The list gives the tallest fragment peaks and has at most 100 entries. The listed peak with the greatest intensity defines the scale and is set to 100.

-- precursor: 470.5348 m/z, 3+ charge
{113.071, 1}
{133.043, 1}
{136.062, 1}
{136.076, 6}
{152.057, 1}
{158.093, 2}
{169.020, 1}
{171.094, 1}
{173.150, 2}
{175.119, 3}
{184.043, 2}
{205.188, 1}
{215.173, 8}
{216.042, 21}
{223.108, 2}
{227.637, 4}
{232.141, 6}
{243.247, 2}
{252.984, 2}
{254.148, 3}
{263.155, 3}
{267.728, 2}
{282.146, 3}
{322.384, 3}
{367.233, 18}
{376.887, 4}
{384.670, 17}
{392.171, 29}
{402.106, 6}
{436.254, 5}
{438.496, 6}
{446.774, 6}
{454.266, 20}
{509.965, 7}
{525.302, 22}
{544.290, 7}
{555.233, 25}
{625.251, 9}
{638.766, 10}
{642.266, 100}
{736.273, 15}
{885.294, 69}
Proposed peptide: [TMT6plex]-HSAY[Phospho]SYC[Carbamidomethyl]GR
Chance of being right: 99%
Modified residues: a TMT 6/10/11-plex tag on the N-terminus, phosphorylation on Y4 and carbamidomethylation on C7 | Formula: C54[13C]4H86N16[15N]O20PS | Backbone bonds with an ion: 8 of 8 | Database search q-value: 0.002 | From protein: KN motif and ankyrin repeat domain-containing protein 2 (KANK2, Q63ZY3) | Location: 97-105 | Protein's organism: Homo sapiens | Residues whose order the peaks leave open: none
Fragment matches: {"C(cam) immonium": 133.043, "Y immonium": 136.076, "y_1-NH3+": 158.093, "y_1+": 175.119, "Y(ph) immonium": 216.042, "b_2++": 227.637, "y_2+": 232.141, "b_3-H2O++": 254.148, "b_3++": 263.155, "b_1+": 367.233, "b_4++": 384.670, "y_3+": 392.171, "internal SAY[Phospho]": 402.106, "b_2-H2O+": 436.254, "b_2+": 454.266, "b_3+": 525.302, "y_4+": 555.233, "y_5-NH3+": 625.251, "y_5+": 642.266, "y_6+": 885.294}

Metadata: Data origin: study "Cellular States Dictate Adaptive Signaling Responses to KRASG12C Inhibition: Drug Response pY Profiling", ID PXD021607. Derived from Homo sapiens. Recorded for this sample: material: KRAS G12C lung cancer cell lines; genotype: KRAS G12C; extract: phosphotyrosine peptide enrichment (anti-pY-1000 and IMAC). The peptides come from proteins digested with trypsin. The experiment used Q Exactive as its mass spectrometer.